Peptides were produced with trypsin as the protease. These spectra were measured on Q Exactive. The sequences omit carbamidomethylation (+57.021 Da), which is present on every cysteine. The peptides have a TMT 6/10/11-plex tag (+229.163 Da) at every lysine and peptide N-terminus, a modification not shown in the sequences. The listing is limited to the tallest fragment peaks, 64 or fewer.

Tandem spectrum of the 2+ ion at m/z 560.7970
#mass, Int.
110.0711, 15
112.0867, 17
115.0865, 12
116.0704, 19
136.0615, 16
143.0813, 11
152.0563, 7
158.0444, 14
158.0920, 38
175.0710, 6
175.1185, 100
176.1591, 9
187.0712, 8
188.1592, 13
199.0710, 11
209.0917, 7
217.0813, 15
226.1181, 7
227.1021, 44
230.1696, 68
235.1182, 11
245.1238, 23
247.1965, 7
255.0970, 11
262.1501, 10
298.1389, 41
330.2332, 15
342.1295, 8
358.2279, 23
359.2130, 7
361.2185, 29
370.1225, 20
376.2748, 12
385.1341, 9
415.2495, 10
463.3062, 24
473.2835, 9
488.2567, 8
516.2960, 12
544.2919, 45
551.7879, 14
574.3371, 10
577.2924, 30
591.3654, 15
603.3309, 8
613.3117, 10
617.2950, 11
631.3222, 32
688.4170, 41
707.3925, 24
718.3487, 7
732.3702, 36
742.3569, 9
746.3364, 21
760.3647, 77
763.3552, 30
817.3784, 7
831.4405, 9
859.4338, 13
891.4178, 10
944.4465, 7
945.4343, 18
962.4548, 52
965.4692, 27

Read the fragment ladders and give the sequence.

The neutral mass calculated from the precursor m/z 560.7970 and charge 2+ is 1119.579 Da.

Beginning at water plus a proton (19.018), read the y ions from the C-terminus:
y1 175.1185: +156.1007 = R
y2 262.1501: +87.0316 = S
y3 361.2185: +99.0684 = V
y5 577.2924: +216.0739 = a gap, perhaps D + T, or E + S
y 763.3552: +186.0628 = a gap, perhaps W, or A + D, or E + G
The whole peptide (MH+) lies 357.23 above the last y ion, matching Q with the terminal +229.16

b series, N-terminal residue first, counted from a proton (1.007):
b1 358.2279: +357.2206 = Q with the terminal +229.16
b2 415.2495: +57.0216 = G
b3 544.2919: +129.0424 = E
b4 631.3222: +87.0303 = S
b5 760.3647: +129.0425 = E
b6 859.4338: +99.0691 = V
From the final b ion to the full peptide (MH+, water subtracted): 243.14 = a gap, perhaps R + S

The matched sequence, QGESEVSR, has a theoretical mass of 1119.572 Da.

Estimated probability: 0.90
Fragment ions: [(175.1185, "y1"), (262.1501, "y2"), (361.2185, "y3"), (577.2924, "y5"), (763.3552, "y7"), (358.2279, "b1"), (415.2495, "b2"), (544.2919, "b3"), (631.3222, "b4"), (760.3647, "b5"), (859.4338, "b6"), (158.0920, "y1-NH3"), (245.1238, "y2-NH3"), (746.3364, "y7-NH3"), (613.3117, "b4-H2O"), (742.3569, "b5-H2O"), (330.2332, "a1"), (516.2960, "a3"), (603.3309, "a4"), (732.3702, "a5"), (831.4405, "a6"), (551.7879, "parent-H2O++"), (187.0712, "GE internal"), (199.0710, "ES-H2O internal"), (217.0813, "ES internal"), (112.0867, "imm R-NH3"), (230.1696, "cleaved tag")]